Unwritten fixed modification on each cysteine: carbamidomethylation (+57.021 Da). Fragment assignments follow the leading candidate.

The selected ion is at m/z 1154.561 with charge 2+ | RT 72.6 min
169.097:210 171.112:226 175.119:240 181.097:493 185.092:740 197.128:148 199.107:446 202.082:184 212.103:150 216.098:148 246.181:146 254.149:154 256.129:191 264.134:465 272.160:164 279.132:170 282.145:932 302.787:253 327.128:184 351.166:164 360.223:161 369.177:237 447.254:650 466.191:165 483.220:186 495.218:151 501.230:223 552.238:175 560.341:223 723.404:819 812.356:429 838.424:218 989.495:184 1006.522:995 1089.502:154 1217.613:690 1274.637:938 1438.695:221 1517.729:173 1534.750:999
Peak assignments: y14 at 1534.750; y9 at 1006.522; y12 at 1274.637; y6 at 723.404; b2-H2O at 185.092; y11 at 1217.613; y4 at 447.254; int PT-H2O at 181.097; int PT at 199.107; int PT-CO at 171.112; int PTTSN at 501.230; y5 at 560.341; y7 at 838.424; int AP at 169.097; b3-H2O at 256.129; int SN at 202.082; y9-NH3 at 989.495; y14-NH3 at 1517.729; y3 at 360.223; int PNPAD at 495.218; int NP at 212.103; y2 at 246.181
Possible sequences:
1. TTAPTTSNPYGPNPADYLSNVK [good]
Molecular formula: C101H154N26O36; Share of listed intensity explained: 67%; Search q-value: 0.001; Source protein: Homocitrate synthase, mitochondrial (LYS21, Q12122); Location: 14-35; Neutral mass: 2307.107 Da; Cleavage: one end was not made by the enzyme

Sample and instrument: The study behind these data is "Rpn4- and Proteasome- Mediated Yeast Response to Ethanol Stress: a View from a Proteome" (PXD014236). Sampled organism(s): Saccharomyces cerevisiae. Cells lysed by sonication in ProteaseMAX, reduced, alkylated, trypsin digested, desalted on Oasis HLB. Nano LC C18 (120 min gradient) on Q Exactive HF, DDA top 15. Peptides were generated by digestion with trypsin. Tandem mass spectra were obtained on Q Exactive HF.